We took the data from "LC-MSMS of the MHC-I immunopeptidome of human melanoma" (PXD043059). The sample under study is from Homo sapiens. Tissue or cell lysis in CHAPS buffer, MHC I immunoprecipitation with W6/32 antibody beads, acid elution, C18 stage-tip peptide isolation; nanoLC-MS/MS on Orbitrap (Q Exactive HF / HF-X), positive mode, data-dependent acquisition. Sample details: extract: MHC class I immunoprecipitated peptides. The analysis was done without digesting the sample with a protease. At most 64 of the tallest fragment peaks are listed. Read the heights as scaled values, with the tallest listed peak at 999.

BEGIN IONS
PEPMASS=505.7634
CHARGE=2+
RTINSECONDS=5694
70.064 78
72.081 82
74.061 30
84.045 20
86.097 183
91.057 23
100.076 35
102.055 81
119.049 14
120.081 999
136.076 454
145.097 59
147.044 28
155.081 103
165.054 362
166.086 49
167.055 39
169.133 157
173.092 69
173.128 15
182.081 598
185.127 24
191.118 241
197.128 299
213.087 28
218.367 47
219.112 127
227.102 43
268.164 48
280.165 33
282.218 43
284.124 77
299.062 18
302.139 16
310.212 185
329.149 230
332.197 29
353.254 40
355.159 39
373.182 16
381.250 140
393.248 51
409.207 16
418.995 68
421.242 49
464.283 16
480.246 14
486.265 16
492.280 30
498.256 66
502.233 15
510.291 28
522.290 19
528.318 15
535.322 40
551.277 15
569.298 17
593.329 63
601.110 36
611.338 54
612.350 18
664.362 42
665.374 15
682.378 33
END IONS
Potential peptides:
1. ATEPVIAFY	confident
PTMs: none
Elemental formula: C49H71N9O14
Monoisotopic mass: 1009.5120 Da
Error: +0.2 ppm
Explained intensity: 78%
Backbone bonds with an ion: 6 of 8
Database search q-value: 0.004
From protein: Adenylate kinase isoenzyme 1 (AK1, P00568)
Organism: Homo sapiens
Residues the ladder does not order: A1-T2, P4-V5
Labelled peaks:
imm P: 70.064
imm V: 72.081
imm T: 74.061
imm E-H2O: 84.045
imm L/I: 86.097
imm E: 102.055
imm F: 120.081
imm Y: 136.076
a2: 145.097
b2-H2O: 155.081
internal PV-CO: 169.133
b2: 173.092
y1: 182.081
internal IA: 185.127
internal AF-CO: 191.118
internal PV: 197.128
internal AF: 219.112
internal EP: 227.102
b3-H2O: 284.124
b3: 302.139
internal PVI: 310.212
y2: 329.149
internal IAF: 332.197
internal PVIA: 381.250
b5-H2O: 480.246
b5: 498.256
internal PVIAF: 528.318
b6-H2O: 593.329
b6: 611.338
b7-H2O: 664.362
b7: 682.378